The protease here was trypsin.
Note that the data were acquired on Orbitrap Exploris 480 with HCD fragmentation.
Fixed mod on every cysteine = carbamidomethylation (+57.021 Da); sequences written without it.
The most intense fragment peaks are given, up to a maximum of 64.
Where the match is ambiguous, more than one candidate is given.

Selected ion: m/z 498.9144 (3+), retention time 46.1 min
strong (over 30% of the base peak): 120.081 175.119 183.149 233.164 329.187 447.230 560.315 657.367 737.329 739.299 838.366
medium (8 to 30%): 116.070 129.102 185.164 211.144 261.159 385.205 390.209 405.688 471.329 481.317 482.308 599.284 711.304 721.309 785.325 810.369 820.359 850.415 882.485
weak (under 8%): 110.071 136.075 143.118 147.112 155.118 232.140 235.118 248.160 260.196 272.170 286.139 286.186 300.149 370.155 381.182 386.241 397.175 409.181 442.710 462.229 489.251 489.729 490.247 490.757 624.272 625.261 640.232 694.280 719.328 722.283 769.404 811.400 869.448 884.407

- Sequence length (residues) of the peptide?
  A total of 15 residues.

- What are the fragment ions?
  175.119 y1 +R
232.140 y2 +G
390.209 y4 +GT
447.230 y5 +G
560.315 y6 +L
657.367 y7 +P
329.187 y7²⁺
409.181 b4
625.261 b6 +TD
739.299 b7 +N
370.155 b7²⁺
838.366 b8 +V
820.359 b8-H2O
711.304 a7
810.369 a8
183.149 internal PL-CO
211.144 internal PL
110.071 imm H

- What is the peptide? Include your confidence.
  1) VDGHTDNVPLGGTGR - 99%

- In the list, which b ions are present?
  b4, b6, b7 and b8.

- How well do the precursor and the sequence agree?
  theoretical_mz=498.9147; error=-0.6 ppm.

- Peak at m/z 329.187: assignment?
  m/z: 329.187 | Ion: y7²⁺ | Description: the last 7 residues (PLGGTGR), charge 2+

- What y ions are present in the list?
  y1, y2, y4, y5, y6 and y7.